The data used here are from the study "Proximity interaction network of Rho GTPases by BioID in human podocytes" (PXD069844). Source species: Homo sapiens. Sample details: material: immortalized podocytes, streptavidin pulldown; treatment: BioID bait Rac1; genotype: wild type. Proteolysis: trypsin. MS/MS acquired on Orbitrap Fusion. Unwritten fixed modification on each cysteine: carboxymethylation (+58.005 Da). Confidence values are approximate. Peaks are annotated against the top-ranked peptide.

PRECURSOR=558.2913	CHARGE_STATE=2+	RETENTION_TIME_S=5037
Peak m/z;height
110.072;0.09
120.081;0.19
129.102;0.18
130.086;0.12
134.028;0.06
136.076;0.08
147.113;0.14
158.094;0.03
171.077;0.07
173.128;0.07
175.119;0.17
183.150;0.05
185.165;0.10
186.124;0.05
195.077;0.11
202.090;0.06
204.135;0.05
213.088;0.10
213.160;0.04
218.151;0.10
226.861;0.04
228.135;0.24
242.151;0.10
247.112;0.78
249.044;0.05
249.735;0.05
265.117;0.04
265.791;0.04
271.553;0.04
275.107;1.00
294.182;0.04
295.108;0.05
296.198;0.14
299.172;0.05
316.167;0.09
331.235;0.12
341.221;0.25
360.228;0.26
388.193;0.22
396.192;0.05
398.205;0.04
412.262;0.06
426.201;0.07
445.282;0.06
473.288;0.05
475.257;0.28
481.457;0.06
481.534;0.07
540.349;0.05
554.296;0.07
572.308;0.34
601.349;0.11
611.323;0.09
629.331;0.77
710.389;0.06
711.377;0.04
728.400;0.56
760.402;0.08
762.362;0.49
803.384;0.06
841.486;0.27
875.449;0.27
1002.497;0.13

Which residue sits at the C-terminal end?
Lysine, written K.

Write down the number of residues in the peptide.
A total of 11 residues.

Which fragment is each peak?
[(129.102, "y1-H2O"), (130.086, "y1-NH3"), (147.113, "y1"), (185.165, "internal-IV-CO"), (186.124, "y2-H2O"), (204.135, "y2"), (213.088, "internal-PN(deam)"), (213.160, "internal-IV"), (247.112, "a2"), (275.107, "b2"), (360.228, "y4"), (388.193, "b3"), (426.201, "internal-PN(deam)GVG"), (475.257, "y5"), (572.308, "y6"), (629.331, "y7"), (711.377, "y8-NH3"), (728.400, "y8"), (841.486, "y9"), (1002.497, "y10")]

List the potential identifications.
ICIVGPN(deam)GVGK
P(correct): 0.99

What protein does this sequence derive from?
ATP-binding cassette sub-family F member 1 (ABCF1, Q8NE71), residues 654 to 664.

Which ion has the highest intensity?
m/z: 275.107 | Ion: b2 | Description: the first 2 residues (IC), charge 1+

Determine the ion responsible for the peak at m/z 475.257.
m/z 475.257 is identified as y5, representing the last 5 residues (NGVGK), charge 1+.

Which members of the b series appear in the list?
b2 and b3.